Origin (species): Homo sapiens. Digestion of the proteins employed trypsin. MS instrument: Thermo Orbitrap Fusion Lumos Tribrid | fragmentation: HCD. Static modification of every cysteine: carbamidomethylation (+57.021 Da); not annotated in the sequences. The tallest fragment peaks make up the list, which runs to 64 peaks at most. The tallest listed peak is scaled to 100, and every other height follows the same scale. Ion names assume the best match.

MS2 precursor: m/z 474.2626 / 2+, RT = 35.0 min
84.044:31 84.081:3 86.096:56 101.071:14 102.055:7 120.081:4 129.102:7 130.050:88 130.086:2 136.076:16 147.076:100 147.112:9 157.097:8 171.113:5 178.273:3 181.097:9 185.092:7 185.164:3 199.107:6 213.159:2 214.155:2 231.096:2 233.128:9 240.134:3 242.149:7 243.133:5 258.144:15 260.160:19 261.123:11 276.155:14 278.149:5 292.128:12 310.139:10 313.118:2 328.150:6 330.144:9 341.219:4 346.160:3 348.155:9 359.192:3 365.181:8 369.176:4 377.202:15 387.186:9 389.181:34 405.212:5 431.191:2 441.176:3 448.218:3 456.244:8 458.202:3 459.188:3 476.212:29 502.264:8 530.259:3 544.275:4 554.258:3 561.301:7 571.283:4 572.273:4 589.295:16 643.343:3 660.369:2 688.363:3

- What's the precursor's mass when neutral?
  Taking the proton mass 1.00728 off the m/z and then multiplying by 2 gives 946.511 Da.

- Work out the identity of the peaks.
  147.076 -> y1, 260.160 -> y2, 185.092 -> b2, 348.155 -> b3, 476.212 -> b4, 589.295 -> b5, 688.363 -> b6, 130.050 -> y1-NH3, 242.149 -> y2-H2O, 243.133 -> y2-NH3, 341.219 -> y3-H2O, 330.144 -> b3-H2O, 458.202 -> b4-H2O, 459.188 -> b4-NH3, 571.283 -> b5-H2O, 572.273 -> b5-NH3, 157.097 -> a2, 448.218 -> a4, 561.301 -> a5, 660.369 -> a6, 185.164 -> internal-LV-CO, 213.159 -> internal-LV, 233.128 -> internal-PY-CO, 261.123 -> internal-PY, 292.128 -> internal-YQ, 389.181 -> internal-PYQ, 405.212 -> internal-YQL, 502.264 -> internal-PYQL, 84.044 -> imm. Q-NH3, 86.096 -> imm. L/I, 101.071 -> imm. Q, 136.076 -> imm. Y

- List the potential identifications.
  1) SPYQLVLQ (confidence 99%)

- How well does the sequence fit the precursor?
  The computed m/z is 474.2635; the error is therefore -1.8 ppm.

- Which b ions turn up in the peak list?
  b2, b3, b4, b5 and b6.

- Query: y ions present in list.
  y1 and y2.

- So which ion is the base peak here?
  m/z 147.076 is y1: the last residue (Q), charge 1+.